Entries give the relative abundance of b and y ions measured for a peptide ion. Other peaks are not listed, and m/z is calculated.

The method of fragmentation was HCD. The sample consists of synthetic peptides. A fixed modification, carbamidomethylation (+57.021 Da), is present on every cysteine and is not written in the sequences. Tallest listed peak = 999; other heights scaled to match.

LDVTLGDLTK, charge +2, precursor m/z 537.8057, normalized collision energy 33
147.1128 160 y1
229.1183 722 b2
248.1605 206 y2
323.6921 8 y6²⁺
328.1867 115 b3
361.2445 189 y3
374.2160 16 y7²⁺
423.7502 14 y8²⁺
429.2344 113 b4
476.2715 80 y4
533.2930 666 y5
542.3184 15 b5
646.3770 606 y6
714.3668 17 b7
747.4247 999 y7
846.4931 519 y8
928.4986 6 b9
961.5201 402 y9

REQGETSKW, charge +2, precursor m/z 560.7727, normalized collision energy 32
205.0972 163 y1
286.1510 36 b2
300.6404 11 b5²⁺
333.1921 146 y2
351.1643 17 b6²⁺
414.2096 49 b3
420.2242 41 y3
458.7278 45 b8²⁺
471.2310 49 b4
521.2719 28 y4
600.2736 395 b5
701.3213 448 b6
707.3359 8 y6
788.3533 999 b7
916.4483 479 b8

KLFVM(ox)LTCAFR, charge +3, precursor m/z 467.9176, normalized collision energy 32
175.1190 166 y1
242.1863 39 b2
277.1312 40 y4²⁺
318.1829 120 b5²⁺
322.1874 133 y2
327.6550 18 y5²⁺
389.2547 58 b3
393.2245 304 y3
425.2488 28 b7²⁺
488.3231 413 b4
507.2490 52 y8²⁺
540.7827 12 b9²⁺
553.2551 999 y4
635.3585 204 b5
654.3028 440 y5
748.4426 74 b6
767.3868 166 y6
849.4903 7 b7
914.4222 9 y7
1009.5209 5 b8

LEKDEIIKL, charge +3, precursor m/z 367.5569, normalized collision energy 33
132.1019 201 y1
187.1441 6 y3²⁺
243.1339 122 b2
243.6316 11 b4²⁺
243.6861 4 y4²⁺
260.1969 999 y2
308.1529 8 b5²⁺
371.2289 59 b3
373.2809 263 y3
429.7684 57 y7²⁺
485.2844 61 b8²⁺
486.2558 208 b4
486.3650 40 y4
494.2897 20 y8²⁺
615.2985 180 b5
615.4076 31 y5
728.3825 46 b6
730.4345 103 y6
841.4666 6 b7
858.5295 11 y7

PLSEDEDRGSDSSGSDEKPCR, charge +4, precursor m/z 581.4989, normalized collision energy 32
175.1190 24 y1
211.1441 141 b2
216.6048 17 y3²⁺
280.6523 39 y4²⁺
298.1761 27 b3
335.1496 6 y2
345.1736 97 y5²⁺
402.6871 23 y6²⁺
427.2187 6 b4
432.2024 311 y3
446.2031 30 y7²⁺
474.7138 22 y8²⁺
513.2269 22 y14³⁺
518.2299 20 y9²⁺
542.2457 20 b5
543.7385 8 b10²⁺
551.5692 70 y15³⁺
560.2973 47 y4
561.7458 70 y10²⁺
594.5834 55 y16³⁺
601.2520 20 b11²⁺
632.9257 50 y17³⁺
671.2883 10 b6
675.9399 63 y18³⁺
689.3399 34 y5
691.2861 19 y13²⁺
704.9506 999 y19³⁺
742.6452 361 y20³⁺
760.3108 9 b15²⁺
769.3366 12 y14²⁺
786.3152 9 b7
804.3669 28 y6
817.8243 66 b16²⁺
826.8501 10 y15²⁺
882.3456 20 b17²⁺
891.3989 22 y7
948.4203 21 y8
948.8849 37 y17²⁺
1013.4061 11 y18²⁺
1035.4524 8 y9
1056.9221 31 y19²⁺

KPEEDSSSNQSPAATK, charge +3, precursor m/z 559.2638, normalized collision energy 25
147.1128 47 y1
226.1550 37 b2
244.1474 155 y5²⁺
248.1605 119 y2
287.6634 54 y6²⁺
300.1372 10 b5²⁺
319.1976 70 y3
343.6532 28 b6²⁺
351.6927 64 y7²⁺
355.1976 16 b3
387.1692 14 b7²⁺
390.2347 34 y4
408.7141 149 y8²⁺
430.6852 19 b8²⁺
452.2302 74 y9²⁺
484.2402 31 b4
487.2875 940 y5
487.7067 193 b9²⁺
495.7462 18 y10²⁺
551.7360 363 b10²⁺
574.3195 999 y6
595.2520 211 b11²⁺
599.2672 84 b5
679.2969 13 b13²⁺
686.2991 175 b6
702.3781 320 y7
714.8155 21 b14²⁺
765.3394 24 b15²⁺
773.3312 349 b7
774.3446 96 y15²⁺
816.4210 170 y8
860.3632 320 b8
903.4531 37 y9
974.4061 158 b9
1102.4647 30 b10
1189.4967 43 b11